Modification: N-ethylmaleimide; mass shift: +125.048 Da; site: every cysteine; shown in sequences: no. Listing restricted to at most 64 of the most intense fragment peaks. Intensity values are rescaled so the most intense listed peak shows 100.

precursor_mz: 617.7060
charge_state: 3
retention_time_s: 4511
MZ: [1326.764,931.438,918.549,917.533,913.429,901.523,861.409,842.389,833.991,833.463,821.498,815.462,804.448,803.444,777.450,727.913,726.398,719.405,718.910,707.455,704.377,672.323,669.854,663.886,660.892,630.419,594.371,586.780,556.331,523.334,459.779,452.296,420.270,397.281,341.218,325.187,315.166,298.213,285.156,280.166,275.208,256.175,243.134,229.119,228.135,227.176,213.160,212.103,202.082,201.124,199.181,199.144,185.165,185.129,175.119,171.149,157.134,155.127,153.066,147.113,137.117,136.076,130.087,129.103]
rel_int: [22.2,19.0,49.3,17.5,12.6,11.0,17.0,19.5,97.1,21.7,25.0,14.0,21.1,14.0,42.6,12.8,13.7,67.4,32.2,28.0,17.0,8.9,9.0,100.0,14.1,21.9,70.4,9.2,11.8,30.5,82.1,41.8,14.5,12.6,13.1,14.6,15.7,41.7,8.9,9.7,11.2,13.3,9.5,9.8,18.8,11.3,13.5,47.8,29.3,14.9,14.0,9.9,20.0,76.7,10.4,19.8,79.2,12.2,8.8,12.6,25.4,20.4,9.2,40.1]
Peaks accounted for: 129.10 = y(1)-H2O; 130.09 = y(1)-NH3; 147.11 = y(1); 157.13 = a(2); 185.13 = b(2); 275.21 = y(2); 298.21 = b(3); 325.19 = internal-VQP; 341.22 = internal-LVQ; 397.28 = b(4); 556.33 = y(14)^3+; 630.42 = y(5); 663.89 = y(11)^2+; 718.91 = y(12)-H2O^2+; 719.41 = y(12)-NH3^2+; 727.91 = y(12)^2+; 777.45 = y(13)^2+; 833.99 = y(14)^2+; 1326.76 = y(11)
ID: ALLVQPEKNEVLEIKK
Probability: 0.90
Mods: none
Precursor mass error: +4.6 ppm
Backbone bonds with an ion: 7 of 15
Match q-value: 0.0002
From protein: FI23980p1 (Gpkow, Q9VES0)
Measured neutral mass: 1850.096 Da
Stretches of unproven order: A1-L2, P6-V11, L12-I14

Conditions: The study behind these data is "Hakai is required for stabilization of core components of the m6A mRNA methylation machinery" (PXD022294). The biological source of the sample is Drosophila melanogaster. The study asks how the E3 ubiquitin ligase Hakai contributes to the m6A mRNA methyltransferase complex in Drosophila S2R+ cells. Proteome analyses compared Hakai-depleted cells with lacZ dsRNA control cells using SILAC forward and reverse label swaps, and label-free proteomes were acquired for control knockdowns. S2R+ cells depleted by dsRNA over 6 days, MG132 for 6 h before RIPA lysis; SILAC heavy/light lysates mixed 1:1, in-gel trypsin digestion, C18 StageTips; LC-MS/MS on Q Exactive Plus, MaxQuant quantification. Recorded for this sample: strain: S2R+; material: cells; silac mix: Hakai knockdown (heavy) vs lacZ control knockdown (light), forward. The proteins were cleaved with trypsin. Data were collected with HCD fragmentation on Q Exactive Plus.